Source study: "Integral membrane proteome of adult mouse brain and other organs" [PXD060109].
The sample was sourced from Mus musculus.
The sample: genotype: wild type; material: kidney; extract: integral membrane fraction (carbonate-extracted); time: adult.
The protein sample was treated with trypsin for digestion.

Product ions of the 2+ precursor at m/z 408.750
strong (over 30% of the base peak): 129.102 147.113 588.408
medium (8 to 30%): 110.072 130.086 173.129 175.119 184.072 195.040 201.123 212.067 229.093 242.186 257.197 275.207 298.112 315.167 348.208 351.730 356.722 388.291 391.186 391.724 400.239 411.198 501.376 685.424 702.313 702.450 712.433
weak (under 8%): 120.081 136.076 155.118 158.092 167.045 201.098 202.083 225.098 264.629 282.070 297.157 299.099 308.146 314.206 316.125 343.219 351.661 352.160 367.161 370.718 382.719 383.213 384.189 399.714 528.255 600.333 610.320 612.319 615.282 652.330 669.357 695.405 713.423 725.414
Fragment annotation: y1-H2O (129.102); y5 (588.408); y1 (147.113); y2 (275.207); int NS-H2O (184.072); b2 (229.093); b2-NH3 (212.067); y6 (702.450); int SI-CO (173.129); y1-NH3 (130.086); y3 (388.291); prec-NH3++ (400.239); y6-NH3 (685.424); int IK (242.186); y4 (501.376); int SI (201.123); b3-H2O (298.112); y6++ (351.730); b4-H2O (411.198); int NSI (315.167); y2-H2O (257.197); b3 (316.125); a2 (201.098); int NSI-H2O (297.157); y6-NH3++ (343.219); int NS (202.083); b3-NH3 (299.099); int SII (314.206)
Candidate: NNSIIKK
Confidence: secure, 99%
Runners-up: none found
Modifications: none
Elemental formula: C35H65N11O11
Calculated monoisotopic mass: 815.4865 Da
Measured neutral mass: 815.485 Da